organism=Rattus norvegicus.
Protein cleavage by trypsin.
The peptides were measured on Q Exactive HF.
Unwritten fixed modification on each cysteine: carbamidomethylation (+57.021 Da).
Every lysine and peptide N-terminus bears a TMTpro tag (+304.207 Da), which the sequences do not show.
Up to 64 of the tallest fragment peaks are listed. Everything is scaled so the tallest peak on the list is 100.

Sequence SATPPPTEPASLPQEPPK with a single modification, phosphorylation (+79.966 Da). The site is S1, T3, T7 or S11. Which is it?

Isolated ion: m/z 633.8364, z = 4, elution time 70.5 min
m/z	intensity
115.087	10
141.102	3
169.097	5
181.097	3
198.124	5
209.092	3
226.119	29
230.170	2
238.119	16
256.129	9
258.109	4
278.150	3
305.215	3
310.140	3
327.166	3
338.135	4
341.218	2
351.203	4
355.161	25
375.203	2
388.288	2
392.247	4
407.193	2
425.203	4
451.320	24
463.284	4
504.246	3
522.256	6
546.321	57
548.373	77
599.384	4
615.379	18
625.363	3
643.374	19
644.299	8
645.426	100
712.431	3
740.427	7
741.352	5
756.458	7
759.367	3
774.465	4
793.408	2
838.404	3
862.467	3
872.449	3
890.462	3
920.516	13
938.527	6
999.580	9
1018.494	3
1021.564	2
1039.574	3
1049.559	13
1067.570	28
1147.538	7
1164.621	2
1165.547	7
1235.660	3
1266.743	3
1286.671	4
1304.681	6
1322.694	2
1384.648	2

Compatible with b1 at 392.247 and b2 at 463.284: T3. Not compatible: S1. Agreement with b3 at 644.299, b4 at 741.352 and b5 at 838.404 is found for T3 but not for T7. Checked against b3 at 644.299, b4 at 741.352 and b8 at 1165.547: T3 fits, no fit for S11. The modification is placed on T3, which gives SAT[+79.9663]PPPTEPASLPQEPPK.

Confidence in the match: confident
Explained peaks: 645.426 y3, 548.373 y2, 546.321 b3-H3PO4, 226.119 int(PQ), 1067.570 b8-H3PO4, 355.161 int(PQE), 451.320 y1, 643.374 b4-H3PO4, 238.119 int(PAS-H2O), 999.580 y6, 256.129 int(PAS), 644.299 b3, 1147.538 b8-H2O, 740.427 b5-H3PO4, 1165.547 b8, 756.458 y4-H2O, 938.527 b7-H3PO4, 522.256 int(PPPTE), 741.352 b4, 169.097 int(PA), 198.124 int(PQ-CO), 463.284 b2, 392.247 b1, 258.109 int(QE), 774.465 y4, 425.203 int(PPTE), 1235.660 b10-H3PO4, 1018.494 b7-H2O, 141.102 int(PA-CO), 838.404 b5, 305.215 tag ion, 1164.621 b9-H3PO4, 1322.694 b11-H3PO4